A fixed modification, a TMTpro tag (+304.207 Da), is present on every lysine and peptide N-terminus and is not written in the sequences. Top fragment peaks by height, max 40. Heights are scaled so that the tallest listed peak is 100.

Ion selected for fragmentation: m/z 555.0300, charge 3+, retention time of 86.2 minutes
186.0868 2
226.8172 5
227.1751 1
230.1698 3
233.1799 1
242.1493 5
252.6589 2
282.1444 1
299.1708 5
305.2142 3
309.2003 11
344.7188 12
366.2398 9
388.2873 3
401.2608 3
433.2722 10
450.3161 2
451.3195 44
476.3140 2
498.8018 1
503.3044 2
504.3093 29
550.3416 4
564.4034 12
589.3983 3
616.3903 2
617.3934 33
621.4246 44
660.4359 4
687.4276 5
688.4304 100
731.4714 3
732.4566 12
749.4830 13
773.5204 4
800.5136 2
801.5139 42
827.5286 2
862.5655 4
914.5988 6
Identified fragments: 451.32 is y1 | 564.40 is y2 | 621.42 is y3 | 749.48 is y4 | 862.57 is y5 | 433.27 is b1 | 504.31 is b2 | 617.39 is b3 | 688.43 is b4 | 801.51 is b5 | 914.60 is b6 | 731.47 is y4-H2O | 732.46 is y4-NH3 | 476.31 is a2 | 589.40 is a3 | 660.44 is a4 | 773.52 is a5 | 186.09 is QG internal | 227.18 is IL internal | 242.15 is LQ internal | 299.17 is LQG internal | 305.21 is cleaved tag
Possible peptides:
1. QALAILQGLK 99%
Chemical formula: C64[13C]14H137N15[15N]4O19 | Calculated monoisotopic mass: 1662.0689 Da | Precursor mass error: -0.5 ppm | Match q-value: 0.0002

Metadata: Protease: trypsin. Acquisition instrument: Orbitrap Fusion Lumos.